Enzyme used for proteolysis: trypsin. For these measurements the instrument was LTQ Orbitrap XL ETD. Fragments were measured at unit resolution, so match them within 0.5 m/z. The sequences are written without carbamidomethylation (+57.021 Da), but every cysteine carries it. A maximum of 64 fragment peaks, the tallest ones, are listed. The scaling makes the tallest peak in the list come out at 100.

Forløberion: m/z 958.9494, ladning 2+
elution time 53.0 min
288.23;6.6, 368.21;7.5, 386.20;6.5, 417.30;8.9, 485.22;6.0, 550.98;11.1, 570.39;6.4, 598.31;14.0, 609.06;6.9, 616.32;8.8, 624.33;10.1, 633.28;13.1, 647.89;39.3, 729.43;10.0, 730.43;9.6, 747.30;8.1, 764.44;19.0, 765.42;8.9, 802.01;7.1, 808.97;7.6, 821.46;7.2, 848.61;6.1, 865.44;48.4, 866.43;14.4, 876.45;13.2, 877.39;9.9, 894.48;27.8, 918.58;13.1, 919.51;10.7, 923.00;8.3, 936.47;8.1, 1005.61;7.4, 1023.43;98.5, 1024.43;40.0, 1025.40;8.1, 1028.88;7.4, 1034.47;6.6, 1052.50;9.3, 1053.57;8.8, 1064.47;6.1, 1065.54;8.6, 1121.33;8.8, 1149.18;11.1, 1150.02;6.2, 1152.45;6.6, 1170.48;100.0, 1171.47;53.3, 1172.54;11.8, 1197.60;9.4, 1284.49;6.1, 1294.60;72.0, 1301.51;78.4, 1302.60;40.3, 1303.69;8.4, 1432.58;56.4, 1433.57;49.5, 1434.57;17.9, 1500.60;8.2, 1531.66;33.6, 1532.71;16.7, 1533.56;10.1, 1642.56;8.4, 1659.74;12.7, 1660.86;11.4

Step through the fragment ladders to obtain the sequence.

The precursor at m/z 958.9494, charge 2+, has a neutral mass of 1915.884 Da.

The y ions, taken from the C-terminus, build up from water plus a proton (19.018):
y2 288.23: +269.21 = possibly L/I + R (order not shown)
y3 417.30: +129.07 = E
y5 633.28: +215.98 = possibly D + T, or E + S (order not shown)
y6 764.44: +131.16 = M
y7 865.44: +101.00 = T
y8 936.47: +71.03 = A
y9 1023.43: +86.96 = S
y10 1170.48: +147.05 = F
y11 1301.51: +131.03 = M
y12 1432.58: +131.07 = M
y13 1531.66: +99.08 = V
y14 1659.74: +128.08 = K/Q
MH+ - last y ion: 257.15 = possibly A + W, or C(+57.02) + P, or E + K/Q, or R + T (order not shown)

b series, read from the N-terminus, starting from a proton (1.007):
b ion 386.20: +385.19 = a gap (residues unknown)
b ion 485.22: +99.02 = V
b ion 616.32: +131.10 = M
b ion 747.30: +130.98 = M
b ion 894.48: +147.18 = F
b ion 1052.50: +158.02 = possibly A + S, or G + T (order not shown)
b ion 1500.60: +448.10 = a gap (residues unknown)
Beyond the last b ion, up to the whole peptide (MH+, less water): 398.28 = a gap (residues unknown)

Putting the steps together: [257.15](K/Q)VMMFSATM[215.98]E[269.21]. This is not a full sequence.

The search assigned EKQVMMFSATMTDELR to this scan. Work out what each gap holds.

257.15 = EK (calculated 257.138)
215.98 = TD (calculated 216.075)
269.21 = LR (calculated 269.185)
The peptide's calculated mass is 1915.884 Da.

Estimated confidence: 0.99
Annotated peaks: 288.23 y2, 368.21 b3-H2O, 386.20 b3, 417.30 y3, 485.22 b4, 598.31 b5-H2O, 616.32 b5, 633.28 y5, 729.43 b6-H2O, 747.30 b6, 764.44 y6, 765.42 y6 isotope, 821.46 y14-H2O(2+), 865.44 y7, 876.45 b7-H2O, 894.48 b7, 936.47 y8, 1023.43 y9, 1024.43 y9 isotope, 1034.47 b9-H2O, 1052.50 b9, 1152.45 y10-H2O, 1170.48 y10, 1171.47 y10 isotope, 1301.51 y11, 1302.60 y11 isotope, 1432.58 y12, 1433.57 y12 isotope, 1500.60 b13, 1531.66 y13, 1532.71 y13 isotope, 1659.74 y14, 1660.86 y14 isotope